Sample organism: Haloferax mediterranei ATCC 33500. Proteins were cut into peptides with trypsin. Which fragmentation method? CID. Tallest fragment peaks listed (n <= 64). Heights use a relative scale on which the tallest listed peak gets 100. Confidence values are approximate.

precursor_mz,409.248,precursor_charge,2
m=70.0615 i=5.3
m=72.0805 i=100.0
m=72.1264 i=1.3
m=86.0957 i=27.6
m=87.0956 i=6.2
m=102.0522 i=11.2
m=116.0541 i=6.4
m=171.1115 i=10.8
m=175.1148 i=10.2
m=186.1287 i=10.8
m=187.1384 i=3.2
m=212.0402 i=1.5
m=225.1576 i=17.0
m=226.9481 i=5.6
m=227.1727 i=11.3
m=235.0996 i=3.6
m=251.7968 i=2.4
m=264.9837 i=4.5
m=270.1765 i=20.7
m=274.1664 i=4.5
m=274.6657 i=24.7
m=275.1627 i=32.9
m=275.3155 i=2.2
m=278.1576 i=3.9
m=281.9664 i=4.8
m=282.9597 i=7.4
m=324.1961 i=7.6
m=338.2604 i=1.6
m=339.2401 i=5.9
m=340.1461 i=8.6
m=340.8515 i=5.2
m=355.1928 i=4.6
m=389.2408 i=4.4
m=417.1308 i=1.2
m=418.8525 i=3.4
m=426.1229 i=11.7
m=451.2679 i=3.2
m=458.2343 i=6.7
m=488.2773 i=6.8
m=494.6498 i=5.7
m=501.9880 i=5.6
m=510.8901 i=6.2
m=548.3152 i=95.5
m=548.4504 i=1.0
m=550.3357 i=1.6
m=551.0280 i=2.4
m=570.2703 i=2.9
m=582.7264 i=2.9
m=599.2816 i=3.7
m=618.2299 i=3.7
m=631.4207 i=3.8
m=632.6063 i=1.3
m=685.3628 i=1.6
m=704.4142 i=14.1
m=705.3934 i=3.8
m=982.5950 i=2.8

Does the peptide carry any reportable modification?
No reportable modification.

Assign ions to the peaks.
immonium V = 72.08 | y4 = 548.32 | immonium L/I = 86.10 | y4++ = 274.67 | b3 = 270.18 | y6 = 704.41 | b2 = 171.11 | y5++ = 324.20 | y3 = 451.27

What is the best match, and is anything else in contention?
1) LGVPLYR - 85%
2) other - 15%

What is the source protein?
Chloromuconate cycloisomerase (HFX_2660, I3R7X8), residues 112 to 118.

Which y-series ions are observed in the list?
y3, y4, y5 and y6.